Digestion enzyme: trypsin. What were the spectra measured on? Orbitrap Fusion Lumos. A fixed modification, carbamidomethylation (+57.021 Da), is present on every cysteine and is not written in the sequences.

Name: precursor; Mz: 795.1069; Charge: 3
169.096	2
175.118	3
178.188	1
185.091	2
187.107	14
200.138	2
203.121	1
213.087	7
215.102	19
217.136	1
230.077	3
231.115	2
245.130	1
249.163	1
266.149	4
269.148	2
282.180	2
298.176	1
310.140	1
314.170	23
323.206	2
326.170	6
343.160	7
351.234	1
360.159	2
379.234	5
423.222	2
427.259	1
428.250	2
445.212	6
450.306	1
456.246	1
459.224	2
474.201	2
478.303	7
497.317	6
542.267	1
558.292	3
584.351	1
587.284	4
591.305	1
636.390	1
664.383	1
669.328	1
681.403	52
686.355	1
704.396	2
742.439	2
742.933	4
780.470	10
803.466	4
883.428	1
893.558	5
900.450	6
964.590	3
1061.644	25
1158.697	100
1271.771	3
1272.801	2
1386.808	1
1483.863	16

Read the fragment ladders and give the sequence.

Since the precursor at m/z 795.1069 has charge 3+, its neutral mass is 2382.299 Da.

From a start of water plus a proton (19.018), the y ions read from the C-terminal end:
y1 175.118: +156.100 = R
y(n) 497.317: +322.199 = a gap, not read here
y(n) 584.351: +87.034 = S
y(n) 681.403: +97.052 = P
y(n) 780.470: +99.067 = V
y(n) 893.558: +113.088 = L/I
y(n) 964.590: +71.032 = A
y(n) 1061.644: +97.054 = P
y(n) 1158.697: +97.053 = P
y(n) 1271.771: +113.074 = L/I
y(n) 1386.808: +115.037 = D
y(n) 1483.863: +97.055 = P
Between the last y ion and the whole peptide (MH+): 899.44 = a gap, not read here

b series (read from the N-terminus; start 1.007, a proton):
b2 215.102: +214.095 = possibly D + V
b3 314.170: +99.068 = V
b4 445.212: +131.042 = M
b5 558.292: +113.080 = L/I
b(n) 900.450: +342.158 = a gap, not read here

Together the steps give [214.095 Da]VML[342.158 Da]PDLPPALVPS[322.199 Da]R, with each open stretch written as its mass. L stands for leucine or isoleucine, which have the same mass.

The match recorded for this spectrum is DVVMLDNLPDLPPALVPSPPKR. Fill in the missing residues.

214.095 Da is DV, whose residues add up to 214.095.
342.158 Da is DNL, whose residues add up to 342.154.
322.199 Da is PPK, whose residues add up to 322.200.
The whole peptide comes to 2382.298 Da, against 2382.299 measured.

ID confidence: 99%
Fragment annotation: y1 = 175.118 | y4 = 497.317 | y4^2+ = 249.163 | y5 = 584.351 | y6 = 681.403 | y7 = 780.470 | y8 = 893.558 | y9 = 964.590 | y10 = 1061.644 | y11 = 1158.697 | y12 = 1271.771 | y12^2+ = 636.390 | y13 = 1386.808 | y14 = 1483.863 | y14^2+ = 742.439 | b2 = 215.102 | b3 = 314.170 | b4 = 445.212 | b5 = 558.292 | b8 = 900.450 | y6-NH3 = 664.383 | b8-NH3 = 883.428 | a2 = 187.107 | internal PA = 169.096 | internal PS = 185.091 | internal VM-CO = 203.121 | internal PD = 213.087 | internal ML-CO = 217.136 | internal DN = 230.077 | internal VM = 231.115 | internal ML = 245.130 | internal PPA = 266.149 | internal PAL = 282.180 | internal PPK = 323.206 | internal LPD = 326.170 | internal LDN = 343.160 | internal MLD = 360.159 | internal LPPA = 379.234 | internal PDLP = 423.222 | internal LDNL = 456.246 | internal VMLD = 459.224 | internal MLDN = 474.201 | internal PPALV = 478.303